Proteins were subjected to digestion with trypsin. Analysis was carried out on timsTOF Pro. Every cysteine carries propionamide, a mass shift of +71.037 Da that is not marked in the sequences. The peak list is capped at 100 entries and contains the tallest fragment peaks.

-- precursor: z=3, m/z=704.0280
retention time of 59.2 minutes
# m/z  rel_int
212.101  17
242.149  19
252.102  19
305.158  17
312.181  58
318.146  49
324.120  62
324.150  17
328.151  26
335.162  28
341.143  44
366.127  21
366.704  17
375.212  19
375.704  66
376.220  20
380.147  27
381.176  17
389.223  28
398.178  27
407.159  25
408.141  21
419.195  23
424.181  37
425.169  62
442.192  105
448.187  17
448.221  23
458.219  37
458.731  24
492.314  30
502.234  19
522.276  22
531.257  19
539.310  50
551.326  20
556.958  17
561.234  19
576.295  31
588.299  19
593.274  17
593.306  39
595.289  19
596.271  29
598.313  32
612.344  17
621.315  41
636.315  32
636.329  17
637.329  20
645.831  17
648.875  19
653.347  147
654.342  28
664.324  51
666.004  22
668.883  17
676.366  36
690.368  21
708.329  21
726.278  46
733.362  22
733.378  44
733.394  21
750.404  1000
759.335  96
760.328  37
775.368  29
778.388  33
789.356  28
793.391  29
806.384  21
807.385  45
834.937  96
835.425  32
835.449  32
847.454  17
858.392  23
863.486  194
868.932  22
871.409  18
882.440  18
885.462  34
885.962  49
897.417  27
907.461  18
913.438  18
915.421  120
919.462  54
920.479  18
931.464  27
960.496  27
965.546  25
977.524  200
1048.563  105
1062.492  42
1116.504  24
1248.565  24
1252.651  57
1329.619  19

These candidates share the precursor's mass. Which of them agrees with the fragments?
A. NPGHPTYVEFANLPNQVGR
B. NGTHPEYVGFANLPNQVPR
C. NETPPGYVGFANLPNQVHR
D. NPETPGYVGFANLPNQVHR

The peptide is NPETPGYVGFANLPNQVHR (D). The b and y ions that match come to 1 for A, 2 for B, 18 for C and 21 for D.

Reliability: 99%
Interpreted peaks: [(312.181, "y2"), (539.310, "y4"), (653.347, "y5"), (750.404, "y6"), (375.704, "y6^2"), (863.486, "y7"), (977.524, "y8"), (1048.563, "y9"), (598.313, "y10^2"), (1252.651, "y11"), (676.366, "y12^2"), (834.937, "y15^2"), (885.462, "y16^2"), (666.004, "y18^3"), (212.101, "b2"), (341.143, "b3"), (442.192, "b4"), (596.271, "b6"), (759.335, "b7"), (858.392, "b8"), (915.421, "b9"), (1062.492, "b10"), (522.276, "y4-NH3"), (636.315, "y5-NH3"), (733.378, "y6-NH3"), (960.496, "y8-NH3"), (324.120, "b3-NH3"), (424.181, "b4-H2O"), (425.169, "b4-NH3"), (897.417, "b9-H2O"), (1116.504, "b11-NH3"), (318.146, "PGY internal"), (328.151, "PET internal"), (419.195, "TPGY internal"), (885.962, "y16^2+i")]